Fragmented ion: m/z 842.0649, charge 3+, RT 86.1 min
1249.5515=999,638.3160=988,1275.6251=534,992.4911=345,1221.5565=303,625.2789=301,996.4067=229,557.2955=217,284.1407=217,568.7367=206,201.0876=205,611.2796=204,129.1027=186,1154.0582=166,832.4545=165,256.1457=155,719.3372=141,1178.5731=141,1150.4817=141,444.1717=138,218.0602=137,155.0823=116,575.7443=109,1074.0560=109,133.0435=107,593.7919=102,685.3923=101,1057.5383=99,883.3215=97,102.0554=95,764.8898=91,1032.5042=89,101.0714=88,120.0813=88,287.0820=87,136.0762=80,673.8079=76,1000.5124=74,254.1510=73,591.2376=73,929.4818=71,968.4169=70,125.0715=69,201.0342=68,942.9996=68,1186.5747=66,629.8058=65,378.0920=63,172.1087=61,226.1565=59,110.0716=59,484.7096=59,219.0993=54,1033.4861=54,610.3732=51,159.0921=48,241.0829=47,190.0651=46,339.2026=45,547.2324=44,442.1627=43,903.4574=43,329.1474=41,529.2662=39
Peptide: GC[Carbamidomethyl]C[Carbamidomethyl]FDSRIPGVPWC[Carbamidomethyl]FKPLQEA
Estimated probability: 0.99
Alternative assignments: none
Formula: C112H166N30O31S3
Monoisotopic mass: 2523.1497 Da
Share of listed intensity explained: 80%
Backbone bonds with an ion: 15 of 20
Source protein: Trefoil factor 3 (TFF3, Q07654)
Protein positions: 56-76
Species: Homo sapiens
Neutral mass: 2523.173 Da
Matched peaks:
Imm-Q 101.07
Imm-E 102.06
Imm-F 120.08
Imm-C(cam) 133.04
internal PG 155.08
Imm-W 159.09
a_2 190.07
y_2-H2O 201.09
b_2 218.06
y_2 219.10
internal KP 226.16
internal PGV 254.15
internal PW-CO 256.15
internal PW 284.14
y_3-H2O 329.15
internal PLQ 339.20
b_3 378.09
b_7++ 442.16
internal PWC[Carbamidomethyl] 444.17
b_9++ 547.23
y_5 557.30
b_10++ 575.74
internal PWC[Carbamidomethyl]F 591.24
b_11++ 625.28
y_10-NH3++ 629.81
y_10++ 638.32
b_12++ 673.81
y_6 685.39
internal PWC[Carbamidomethyl]FK 719.34
y_13++ 764.89
y_7 832.45
b_7 883.32
y_16++ 943.00
a_8 968.42
y_8 992.49
b_8 996.41
y_17++ 1000.51
b_10 1150.48
y_19++ 1154.06
y_9 1178.57
a_11 1221.56
b_11 1249.55
y_10 1275.63

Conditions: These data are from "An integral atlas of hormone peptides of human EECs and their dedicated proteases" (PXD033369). The analysed material came from Homo sapiens. The sample: genotype: wild type. The peptides went into the measurement without being digested by a protease. Measurements were performed with Orbitrap Exploris 480 as the instrument.